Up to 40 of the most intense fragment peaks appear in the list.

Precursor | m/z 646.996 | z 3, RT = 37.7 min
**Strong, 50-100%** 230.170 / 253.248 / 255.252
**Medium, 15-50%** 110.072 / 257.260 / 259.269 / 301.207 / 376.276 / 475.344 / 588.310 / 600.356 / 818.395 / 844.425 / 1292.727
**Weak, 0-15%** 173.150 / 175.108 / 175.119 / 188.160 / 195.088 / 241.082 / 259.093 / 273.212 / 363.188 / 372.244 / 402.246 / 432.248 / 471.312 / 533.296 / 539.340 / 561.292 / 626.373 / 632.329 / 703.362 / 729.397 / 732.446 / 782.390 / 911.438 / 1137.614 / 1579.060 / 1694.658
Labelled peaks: 175.119: y1; 402.246: y4; 588.310: y6; 363.188: y7^2+; 782.390: y8; 911.438: y9; 301.207: b1; 372.244: b2; 471.312: b3; 600.356: b4; 729.397: b5; 844.425: b6; 273.212: a1; 110.072: imm H; 230.170: tag ion
Likeliest peptide: [TMT6plex]-AAVEEDLAEGHGEVGAR (confidence 99%)
Modified residues: a TMT 6/10/11-plex tag on the N-terminus
Formula: C78[13C]4H132N23[15N]O30
Calculated mass: 1937.9646 Da
Explained intensity: 33%
Cleavages seen: 12 of 16
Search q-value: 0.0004
Protein: Malic enzyme (KIW84_045169, A0A9D4XN54)
Location: 557-573
Precursor neutral mass: 1937.966 Da

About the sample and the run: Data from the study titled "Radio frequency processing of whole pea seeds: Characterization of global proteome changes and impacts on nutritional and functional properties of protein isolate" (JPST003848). The origin of the sample is Lathyrus oleraceus subsp. oleraceus. The sample: material: seed protein isolate. For digestion, trypsin was used. Instrument: Q Exactive.